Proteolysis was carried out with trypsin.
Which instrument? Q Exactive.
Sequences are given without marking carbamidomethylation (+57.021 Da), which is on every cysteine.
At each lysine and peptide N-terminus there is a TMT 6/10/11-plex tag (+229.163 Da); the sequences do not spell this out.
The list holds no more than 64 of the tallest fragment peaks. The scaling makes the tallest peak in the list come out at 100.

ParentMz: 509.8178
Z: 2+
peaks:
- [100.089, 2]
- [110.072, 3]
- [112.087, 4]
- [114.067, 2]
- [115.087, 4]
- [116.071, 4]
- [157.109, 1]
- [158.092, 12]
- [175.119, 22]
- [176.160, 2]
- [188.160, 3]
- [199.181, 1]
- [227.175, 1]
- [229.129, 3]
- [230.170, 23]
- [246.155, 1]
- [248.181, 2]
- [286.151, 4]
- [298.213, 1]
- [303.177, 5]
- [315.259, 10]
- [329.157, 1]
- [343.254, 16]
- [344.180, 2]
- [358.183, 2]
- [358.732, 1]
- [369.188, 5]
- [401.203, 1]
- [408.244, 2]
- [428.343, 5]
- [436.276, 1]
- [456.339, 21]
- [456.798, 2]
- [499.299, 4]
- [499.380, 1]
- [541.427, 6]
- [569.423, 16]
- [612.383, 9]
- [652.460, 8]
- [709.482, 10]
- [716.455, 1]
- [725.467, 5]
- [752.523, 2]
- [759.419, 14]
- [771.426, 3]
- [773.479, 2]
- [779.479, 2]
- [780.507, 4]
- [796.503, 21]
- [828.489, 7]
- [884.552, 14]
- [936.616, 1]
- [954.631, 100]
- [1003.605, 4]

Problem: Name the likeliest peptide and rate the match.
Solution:
#1 LLLM[+15.9949]GAR - 99%

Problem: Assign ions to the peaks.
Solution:
  230.170 whole tag
  175.119 y1
  456.339 b2
  569.423 b3
  343.254 b1
  158.092 y1-NH3
  315.259 a1
  709.482 b5-CH4SO
  612.383 y6-CH4SO
  652.460 b4-CH4SO
  541.427 a3
  428.343 a2
  303.177 y3
  112.087 imm(R-NH3)
  286.151 y3-NH3
  499.299 y5-CH4SO
  229.129 y2-NH3
  773.479 b5
  246.155 y2
  716.455 b4
  157.109 y1-H2O

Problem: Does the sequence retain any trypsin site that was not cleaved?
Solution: It has none.

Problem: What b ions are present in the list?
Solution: b1, b2, b3, b4 and b5.

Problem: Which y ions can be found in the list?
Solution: y1, y2 and y3.

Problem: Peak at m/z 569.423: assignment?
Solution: For m/z 569.423, the assignment is b3: the first 3 residues (LLL), charge 1+.